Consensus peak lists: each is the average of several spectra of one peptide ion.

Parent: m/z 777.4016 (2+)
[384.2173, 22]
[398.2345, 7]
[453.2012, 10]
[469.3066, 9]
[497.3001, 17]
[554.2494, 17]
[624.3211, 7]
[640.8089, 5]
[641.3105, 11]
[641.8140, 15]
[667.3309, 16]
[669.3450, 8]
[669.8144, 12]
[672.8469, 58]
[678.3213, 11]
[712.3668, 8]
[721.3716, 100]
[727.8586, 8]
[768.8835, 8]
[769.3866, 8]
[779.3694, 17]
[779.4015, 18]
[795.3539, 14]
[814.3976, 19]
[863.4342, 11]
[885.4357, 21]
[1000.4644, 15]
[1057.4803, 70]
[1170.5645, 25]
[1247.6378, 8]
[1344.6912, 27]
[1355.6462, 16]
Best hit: VVGQIGDAFLTYDR
Confidence in the match: 0.99
Modified residues: none
Elemental formula: C70H108N18O22
Matched intensity: 52%
Order not fixed by the main ion series: G3-Q4, Y12-R14
What each peak is:
1057.4803  y9
1170.5645  y10
384.2173  b4
885.4357  y7
814.3976  y6
497.3001  b5
554.2494  y4
667.3309  y5
1355.6462  y12
1000.4644  y8
669.8144  y12-NH3++
678.3213  y12++
453.2012  y3
469.3066  a5
769.3866  p-NH3++ isotope
669.3450  b7
727.8586  y13++
768.8835  p-NH3++
398.2345  internal-VGQI
640.8089  y11-H2O++

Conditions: Sample source (organism): Zea mays. Fragmentation method: CID.